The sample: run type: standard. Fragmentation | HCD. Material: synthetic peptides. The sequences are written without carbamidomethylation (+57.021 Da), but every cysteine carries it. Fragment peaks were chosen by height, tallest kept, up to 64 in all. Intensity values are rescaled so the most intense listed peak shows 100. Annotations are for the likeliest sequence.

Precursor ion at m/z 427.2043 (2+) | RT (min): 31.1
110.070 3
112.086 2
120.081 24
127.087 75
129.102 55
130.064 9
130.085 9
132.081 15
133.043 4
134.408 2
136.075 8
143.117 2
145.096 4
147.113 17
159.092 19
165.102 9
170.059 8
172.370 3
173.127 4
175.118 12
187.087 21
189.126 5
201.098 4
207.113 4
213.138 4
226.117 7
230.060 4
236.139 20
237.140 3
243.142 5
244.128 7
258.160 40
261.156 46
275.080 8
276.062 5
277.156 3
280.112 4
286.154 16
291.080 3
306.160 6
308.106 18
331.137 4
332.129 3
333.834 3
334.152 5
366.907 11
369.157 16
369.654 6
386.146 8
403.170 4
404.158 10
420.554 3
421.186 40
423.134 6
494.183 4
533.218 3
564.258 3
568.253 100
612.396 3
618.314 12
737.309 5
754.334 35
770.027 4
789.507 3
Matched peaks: y1 +K (147.113); y2 +N (261.156); y3 +C (421.186); y4 +F (568.253); y5 +W (754.334); b2 +VW (286.154); y1-H2O (129.102); y1-NH3 (130.085); y2-NH3 (244.128); y3-NH3 (404.158); y5-NH3 (737.309); y5-NH3++ (369.157); a2 (258.160); internal-CN (275.080); internal-FC-CO (280.112); internal-WF-CO (306.160); internal-FC (308.106); internal-WF (334.152); internal-WFC (494.183); Imm-F (120.081); Imm-C(cam) (133.043); Imm-W (159.092)
Matches:
- VWFCNK	0.99
Modified residues: only the fixed ones
Molecular formula: C40H56N10O9S
Calculated mass: 852.3952 Da
Precursor neutral mass: 852.394 Da
Residues the ladder does not order: none